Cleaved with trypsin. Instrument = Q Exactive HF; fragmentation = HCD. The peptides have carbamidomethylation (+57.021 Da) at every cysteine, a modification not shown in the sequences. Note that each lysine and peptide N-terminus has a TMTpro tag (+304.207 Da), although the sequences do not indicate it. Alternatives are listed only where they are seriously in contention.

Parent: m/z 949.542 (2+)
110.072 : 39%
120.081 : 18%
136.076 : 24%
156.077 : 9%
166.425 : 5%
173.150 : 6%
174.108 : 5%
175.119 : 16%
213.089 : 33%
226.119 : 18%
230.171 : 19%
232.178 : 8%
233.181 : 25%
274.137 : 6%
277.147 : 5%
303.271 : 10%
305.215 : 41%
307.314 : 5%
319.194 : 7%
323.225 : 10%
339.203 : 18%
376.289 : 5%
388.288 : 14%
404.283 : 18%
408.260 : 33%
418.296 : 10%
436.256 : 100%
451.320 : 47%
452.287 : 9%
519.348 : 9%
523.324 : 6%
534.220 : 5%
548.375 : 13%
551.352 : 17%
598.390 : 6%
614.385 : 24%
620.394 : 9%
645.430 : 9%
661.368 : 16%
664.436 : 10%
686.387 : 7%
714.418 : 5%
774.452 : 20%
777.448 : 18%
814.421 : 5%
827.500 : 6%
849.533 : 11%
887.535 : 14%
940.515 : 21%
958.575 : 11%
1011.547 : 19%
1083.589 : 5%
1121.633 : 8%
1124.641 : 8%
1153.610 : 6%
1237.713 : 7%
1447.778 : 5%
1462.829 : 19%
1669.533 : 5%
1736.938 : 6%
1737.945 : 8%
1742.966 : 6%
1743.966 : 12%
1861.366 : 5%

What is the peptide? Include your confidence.
MPQLLAYYYK
Assignment confidence: near certain

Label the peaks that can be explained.
436.256 b1; 451.320 y1; 305.215 whole tag; 408.260 a1; 614.385 y2; 136.076 Imm-Y; 940.515 y4; 774.452 b4; 1011.547 y5; 1462.829 y9; 777.448 y3; 226.119 PQ internal; 339.203 PQL internal; 661.368 b3; 887.535 b5; 958.575 b6; 452.287 PQLL internal; 1124.641 y6; 1121.633 b7; 686.387 PQLLAY internal; 1237.713 y7; 523.324 PQLLA internal

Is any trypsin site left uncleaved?
Zero missed sites.

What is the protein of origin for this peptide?
Conserved oligomeric Golgi complex subunit 7 (COG7, P83436), residues 217 to 226.

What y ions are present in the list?
y1, y2, y3, y4, y5, y6, y7 and y9.